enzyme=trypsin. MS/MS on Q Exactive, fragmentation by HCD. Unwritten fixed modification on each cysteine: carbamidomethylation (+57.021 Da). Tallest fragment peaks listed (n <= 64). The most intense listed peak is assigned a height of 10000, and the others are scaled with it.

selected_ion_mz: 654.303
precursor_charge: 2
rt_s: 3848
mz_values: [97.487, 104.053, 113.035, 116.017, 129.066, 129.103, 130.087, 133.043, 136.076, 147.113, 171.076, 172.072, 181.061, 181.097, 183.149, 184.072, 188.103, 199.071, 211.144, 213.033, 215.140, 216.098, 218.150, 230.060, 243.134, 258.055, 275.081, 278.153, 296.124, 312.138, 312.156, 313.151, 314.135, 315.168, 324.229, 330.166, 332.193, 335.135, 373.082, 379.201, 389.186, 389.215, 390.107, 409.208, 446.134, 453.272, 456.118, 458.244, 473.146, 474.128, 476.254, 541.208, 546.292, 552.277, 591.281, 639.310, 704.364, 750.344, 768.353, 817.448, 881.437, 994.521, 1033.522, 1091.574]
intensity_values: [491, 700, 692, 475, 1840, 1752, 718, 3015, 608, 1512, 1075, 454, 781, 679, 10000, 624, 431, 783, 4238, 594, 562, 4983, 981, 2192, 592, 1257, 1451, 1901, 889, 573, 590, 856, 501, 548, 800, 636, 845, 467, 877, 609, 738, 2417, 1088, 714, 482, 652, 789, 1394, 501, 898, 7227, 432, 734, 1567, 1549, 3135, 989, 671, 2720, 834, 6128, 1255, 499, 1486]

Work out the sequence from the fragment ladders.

Given a precursor m/z of 654.303 and a charge of 2+, the neutral mass equals 1306.591 Da.

y series | from C-terminus | start H2O + H+ (19.018):
y1 147.113: +128.095 = K
y2 278.153: +131.040 = M
y3 379.201: +101.048 = T
y4 476.254: +97.053 = P
y5 591.281: +115.027 = D
y6 704.364: +113.083 = L/I
y7 817.448: +113.084 = L/I
y9 1033.522: +216.074 = tentatively D + T, or E + S, order unknown
Subtracting the last y ion from MH+: 274.08 = tentatively C(+57.02) + N, order unknown

b series, reading in from the N-terminus, initial value a proton (1.007):
b2 275.081: +274.074 = tentatively C(+57.02) + N, order unknown
b3 390.107: +115.026 = D

b 390.107 plus y 817.448 differs from the neutral mass plus two protons by 101.05 = T

The steps fix [274.074]DTLLDPTMK, where a mass stands for residues that they leave open. Mass does not tell L from I, so L stands for either.

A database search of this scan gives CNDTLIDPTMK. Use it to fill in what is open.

274.074 Da is C(cam)N, whose residues add up to 274.074.
The whole peptide comes to 1306.590 Da, against 1306.591 measured.

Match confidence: secure, 99%
What each peak is: 147.113 y1; 278.153 y2; 379.201 y3; 476.254 y4; 591.281 y5; 704.364 y6; 817.448 y7; 1033.522 y9; 275.081 b2; 390.107 b3; 129.103 y1-H2O; 130.087 y1-NH3; 458.244 y4-H2O; 258.055 b2-NH3; 373.082 b3-NH3; 473.146 b4-H2O; 474.128 b4-NH3; 133.043 a1; 296.124 DPT-H2O internal; 312.156 DTL-H2O internal; 314.135 DPT internal; 330.166 DTL internal; 104.053 M immonium